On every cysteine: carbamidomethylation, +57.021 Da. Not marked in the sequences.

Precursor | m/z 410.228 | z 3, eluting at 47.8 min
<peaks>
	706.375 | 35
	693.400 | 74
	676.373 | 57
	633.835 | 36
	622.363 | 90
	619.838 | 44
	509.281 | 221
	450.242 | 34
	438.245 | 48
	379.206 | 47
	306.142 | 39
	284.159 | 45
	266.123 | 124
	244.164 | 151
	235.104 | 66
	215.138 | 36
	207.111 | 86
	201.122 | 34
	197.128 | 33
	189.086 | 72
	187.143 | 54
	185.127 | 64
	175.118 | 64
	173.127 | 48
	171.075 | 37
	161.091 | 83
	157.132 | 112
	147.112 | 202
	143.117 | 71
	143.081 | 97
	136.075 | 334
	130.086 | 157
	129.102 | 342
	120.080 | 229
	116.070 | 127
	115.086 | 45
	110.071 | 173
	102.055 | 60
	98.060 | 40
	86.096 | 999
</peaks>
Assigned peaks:
m/z 147.112: y1
m/z 244.164: y2
m/z 438.245: y4
m/z 509.281: y5
m/z 622.363: y6
m/z 693.400: y7
m/z 189.086: b2
m/z 129.102: y1-H2O
m/z 130.086: y1-NH3
m/z 676.373: y7-NH3
m/z 171.075: b2-H2O
m/z 284.159: b3-H2O
m/z 161.091: a2
m/z 157.132: internal LA-CO
m/z 185.127: internal LA
m/z 187.143: internal TL-CO
m/z 197.128: internal TL-H2O
m/z 207.111: internal AY-CO
m/z 215.138: internal TL
m/z 235.104: internal AY
m/z 266.123: internal AGH
m/z 306.142: internal AYA
m/z 379.206: internal IAGH
m/z 86.096: imm(L/I)
m/z 110.071: imm(H)
m/z 136.075: imm(Y)
ID: STLAYAIAGHPK
P(correct): 0.99
Lower-ranked matches: none close
Modified residues: none | Calculated monoisotopic mass: 1227.6612 Da | Share of listed intensity explained: 80% | Bonds covered: 7 of 11 | Neutral mass: 1227.662 Da

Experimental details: The sample: organism: Homo sapiens; material: dental calculus (archaeological). Enzymatic digestion was performed using trypsin. Tandem mass spectra were obtained on Q Exactive Plus by means of HCD fragmentation.